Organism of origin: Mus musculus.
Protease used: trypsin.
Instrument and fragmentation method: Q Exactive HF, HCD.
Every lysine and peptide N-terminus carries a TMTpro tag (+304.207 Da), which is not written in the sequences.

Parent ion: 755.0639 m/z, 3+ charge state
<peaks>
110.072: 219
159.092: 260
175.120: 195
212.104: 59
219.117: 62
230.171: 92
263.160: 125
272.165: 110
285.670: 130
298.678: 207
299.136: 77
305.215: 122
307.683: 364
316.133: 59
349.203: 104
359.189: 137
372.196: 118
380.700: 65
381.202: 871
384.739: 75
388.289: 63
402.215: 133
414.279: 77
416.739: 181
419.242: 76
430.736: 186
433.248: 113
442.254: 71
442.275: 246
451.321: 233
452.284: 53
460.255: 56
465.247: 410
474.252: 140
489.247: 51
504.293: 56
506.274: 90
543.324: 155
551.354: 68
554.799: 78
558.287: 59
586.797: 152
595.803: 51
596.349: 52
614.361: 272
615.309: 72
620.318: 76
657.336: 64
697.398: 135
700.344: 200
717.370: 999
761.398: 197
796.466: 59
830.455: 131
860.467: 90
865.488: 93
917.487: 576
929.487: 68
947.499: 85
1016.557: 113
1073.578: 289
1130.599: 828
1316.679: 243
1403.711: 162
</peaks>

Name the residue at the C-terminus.
Arginine (R).

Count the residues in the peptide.
It contains 18 residues.

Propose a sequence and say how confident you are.
HTAM[+15.9949]VSWGGVSIPNSPFR, probability 99%

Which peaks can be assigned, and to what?
717.37  y6+
381.20  b4++
1130.60  y11+
917.49  y8+
465.25  b6-H2O++
307.68  b3++
1073.58  y10+
614.36  b3+
159.09  Imm-W
442.28  b1+
1316.68  y12+
110.07  Imm-H
298.68  b3-H2O++
700.34  y6-NH3+
761.40  b4+
175.12  y1+
430.74  b5++
1403.71  y13+
543.32  b2+
586.80  b8-H2O++
474.25  b6++
359.19  y6++
697.40  b4-CH4SO+
402.22  y3-NH3+
830.46  y7+
263.16  b2-H2O++
305.22  whole tag
372.20  b4-H2O++
1016.56  y9+
272.17  b2++
860.47  b5+
506.27  y4+
947.50  b6+
299.14  internal PNS
414.28  a1+
419.24  y3+
620.32  y5+
615.31  b9-H2O++
929.49  b6-H2O+
796.47  b5-CH4SO+
212.10  internal PN
558.29  b7-H2O++
596.35  b3-H2O+
595.80  b8++
489.25  y4-NH3+